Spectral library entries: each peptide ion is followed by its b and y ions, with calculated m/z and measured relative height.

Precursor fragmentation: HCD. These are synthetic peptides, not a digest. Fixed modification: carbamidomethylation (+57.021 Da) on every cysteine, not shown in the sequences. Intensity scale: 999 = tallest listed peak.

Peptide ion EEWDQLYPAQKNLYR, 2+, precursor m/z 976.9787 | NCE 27
175.119, 40 <y_1>
259.092, 45 <b_2>
338.182, 23 <y_2>
445.172, 20 <b_3>
451.266, 21 <y_3>
495.280, 9 <y_8 2+>
560.199, 27 <b_4>
565.309, 57 <y_4>
576.812, 29 <y_9 2+>
633.354, 9 <y_10 2+>
688.257, 65 <b_5>
693.404, 44 <y_5>
697.383, 127 <y_11 2+>
754.896, 71 <y_12 2+>
801.341, 130 <b_6>
821.463, 34 <y_6>
847.936, 171 <y_13 2+>
892.500, 34 <y_7>
912.457, 40 <y_14 2+>
964.405, 87 <b_7>
989.553, 999 <y_8>
1152.616, 423 <y_9>
1265.700, 117 <y_10>
1393.759, 54 <y_11>
1508.786, 46 <y_12>
1778.838, 11 <b_14>

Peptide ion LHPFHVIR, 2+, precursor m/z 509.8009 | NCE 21
175.119, 35 <y_1>
251.150, 685 <b_2>
288.203, 38 <y_2>
384.729, 65 <y_6 2+>
453.259, 69 <y_7 2+>
671.399, 9 <y_5>
768.452, 999 <y_6>
844.483, 13 <b_7>

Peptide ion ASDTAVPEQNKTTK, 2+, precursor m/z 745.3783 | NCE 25
147.113, 11 <y_1>
159.076, 3 <b_2>
248.160, 15 <y_2>
274.103, 14 <b_3>
349.208, 20 <y_3>
375.151, 51 <b_4>
446.188, 232 <b_5>
473.254, 38 <y_8 2+>
477.303, 6 <y_4>
522.788, 32 <y_9 2+>
545.257, 277 <b_6>
558.306, 15 <y_10 2+>
591.346, 10 <y_5>
608.830, 69 <y_11 2+>
642.309, 3 <b_7>
666.344, 38 <y_12 2+>
672.326, 2 <b_13 2+>
709.860, 17 <y_13 2+>
719.405, 15 <y_6>
771.352, 3 <b_8>
848.447, 12 <y_7>
899.411, 2 <b_9>
945.500, 999 <y_8>
1044.568, 119 <y_9>
1115.605, 42 <y_10>
1141.548, 2 <b_11>
1216.653, 8 <y_11>
1242.596, 9 <b_12>
1343.644, 10 <b_13>

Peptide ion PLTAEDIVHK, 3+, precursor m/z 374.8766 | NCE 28
147.113, 999 <y_1>
211.144, 422 <b_2>
284.172, 205 <y_2>
312.192, 160 <b_3>
383.229, 460 <b_4>
383.240, 460 <y_3>
456.743, 156 <y_8 2+>
496.324, 163 <y_4>
611.351, 259 <y_5>
627.298, 244 <b_6>

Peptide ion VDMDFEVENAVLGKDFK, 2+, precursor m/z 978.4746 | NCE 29
147.113, 318 <y_1>
294.181, 626 <y_2>
409.208, 274 <y_3>
461.170, 417 <b_4>
537.303, 246 <y_4>
594.325, 500 <y_5>
608.238, 367 <b_5>
707.409, 785 <y_6>
737.281, 619 <b_6>
748.393, 350 <y_13 2+>
805.907, 386 <y_14 2+>
871.427, 703 <y_15 2+>
877.514, 336 <y_8>
928.940, 385 <y_16 2+>
991.557, 418 <y_9>
1120.600, 999 <y_10>
1150.472, 334 <b_10>
1219.668, 931 <y_11>
1348.711, 464 <y_12>

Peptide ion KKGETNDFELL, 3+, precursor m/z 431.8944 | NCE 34
129.102, 384 <b_2 2+>
132.102, 999 <y_1>
245.186, 108 <y_2>
257.197, 36 <b_2>
314.219, 8 <b_3>
329.680, 5 <b_6 2+>
374.229, 11 <y_3>
387.193, 187 <b_7 2+>
443.261, 29 <b_4>
460.727, 45 <b_8 2+>
525.249, 63 <b_9 2+>
544.309, 19 <b_5>
581.791, 8 <b_10 2+>
658.352, 26 <b_6>
773.379, 118 <b_7>
920.447, 47 <b_8>
1049.490, 74 <b_9>

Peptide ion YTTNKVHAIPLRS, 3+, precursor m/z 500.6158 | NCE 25
106.050, 15 <y_1>
236.648, 71 <y_4 2+>
262.151, 4 <y_2>
265.118, 260 <b_2>
293.190, 10 <y_5 2+>
304.656, 3 <b_5 2+>
375.235, 11 <y_3>
397.238, 77 <y_7 2+>
422.719, 154 <b_7 2+>
446.772, 31 <y_8 2+>
458.238, 308 <b_8 2+>
472.288, 707 <y_4>
480.209, 5 <b_4>
510.819, 46 <y_9 2+>
514.780, 206 <b_9 2+>
563.306, 7 <b_10 2+>
567.841, 124 <y_10 2+>
585.372, 143 <y_5>
608.304, 7 <b_5>
618.365, 999 <y_11 2+>
619.848, 6 <b_11 2+>
656.409, 173 <y_6>
668.888, 508 <y_12 2+>
707.372, 19 <b_6>
793.468, 72 <y_7>
844.431, 12 <b_7>
892.536, 22 <y_8>
915.468, 18 <b_8>
1028.552, 8 <b_9>

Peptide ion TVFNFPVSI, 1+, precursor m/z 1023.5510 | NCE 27
201.123, 115 <b_2>
219.134, 67 <y_2>
318.202, 19 <y_3>
348.192, 77 <b_3>
415.255, 999 <y_4>
462.235, 276 <b_4>
562.324, 271 <y_5>
609.303, 527 <b_5>
676.366, 32 <y_6>
706.356, 44 <b_6>
805.424, 55 <b_7>
823.435, 35 <y_7>
892.456, 33 <b_8>

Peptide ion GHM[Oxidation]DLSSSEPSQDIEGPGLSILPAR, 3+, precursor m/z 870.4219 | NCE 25
175.119, 41 <y_1>
195.088, 25 <b_2>
246.156, 14 <y_2>
342.123, 21 <b_3>
343.209, 760 <y_3>
456.293, 398 <y_4>
457.150, 39 <b_4>
462.287, 583 <y_9 2+>
490.798, 334 <y_10 2+>
529.216, 14 <b_10 2+>
555.319, 74 <y_11 2+>
569.377, 214 <y_5>
570.234, 136 <b_5>
572.732, 7 <b_11 2+>
611.861, 63 <y_12 2+>
636.762, 43 <b_12 2+>
656.409, 710 <y_6>
657.266, 100 <b_6>
694.275, 404 <b_13 2+>
733.404, 35 <y_14 2+>
744.298, 61 <b_7>
750.817, 251 <b_14 2+>
769.493, 111 <y_7>
815.339, 248 <b_15 2+>
825.446, 540 <y_16 2+>
826.515, 106 <y_8>
831.330, 68 <b_8>
843.849, 168 <b_16 2+>
889.968, 11 <y_17 2+>
892.376, 12 <b_17 2+>
920.886, 85 <b_18 2+>
923.567, 711 <y_9>
960.373, 809 <b_9>
977.000, 12 <y_19 2+>
977.428, 165 <b_19 2+>
980.589, 999 <y_10>
1020.944, 74 <b_20 2+>
1077.486, 62 <b_21 2+>
1109.631, 777 <y_11>
1134.028, 134 <b_22 2+>
1144.458, 56 <b_11>
1222.715, 115 <y_12>
1272.516, 60 <b_12>
1337.742, 129 <y_13>
1387.543, 112 <b_13>
1465.801, 24 <y_14>
1500.627, 95 <b_14>
1552.833, 14 <y_15>
1629.670, 153 <b_15>
1649.886, 11 <y_16>
1686.691, 112 <b_16>

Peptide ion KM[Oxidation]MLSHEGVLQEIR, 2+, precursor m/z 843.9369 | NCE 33
175.119, 259 <y_1>
276.138, 76 <b_2>
288.203, 490 <y_2>
407.178, 46 <b_3>
417.246, 92 <y_3>
520.262, 60 <b_4>
540.793, 170 <y_9 2+>
545.304, 133 <y_4>
584.309, 121 <y_10 2+>
607.294, 34 <b_5>
640.852, 65 <y_11 2+>
658.388, 252 <y_5>
700.339, 25 <b_12 2+>
706.372, 232 <y_12 2+>
744.353, 48 <b_6>
757.457, 67 <y_6>
779.889, 218 <y_13 2+>
814.478, 790 <y_7>
873.396, 51 <b_7>
943.521, 625 <y_8>
1029.486, 26 <b_9>
1080.580, 661 <y_9>
1142.570, 24 <b_10>
1167.612, 999 <y_10>
1270.628, 16 <b_11>
1280.696, 303 <y_11>
1399.671, 28 <b_12>
1411.736, 320 <y_12>
1512.755, 20 <b_13>
1558.772, 21 <y_13>

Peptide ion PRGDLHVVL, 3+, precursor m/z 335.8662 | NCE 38
127.584, 3 <b_2 2+>
132.102, 130 <y_1>
213.608, 42 <b_4 2+>
231.170, 7 <y_2>
254.161, 44 <b_2>
311.183, 7 <b_3>
338.680, 88 <b_6 2+>
426.210, 999 <b_4>
539.294, 668 <b_5>
676.353, 162 <b_6>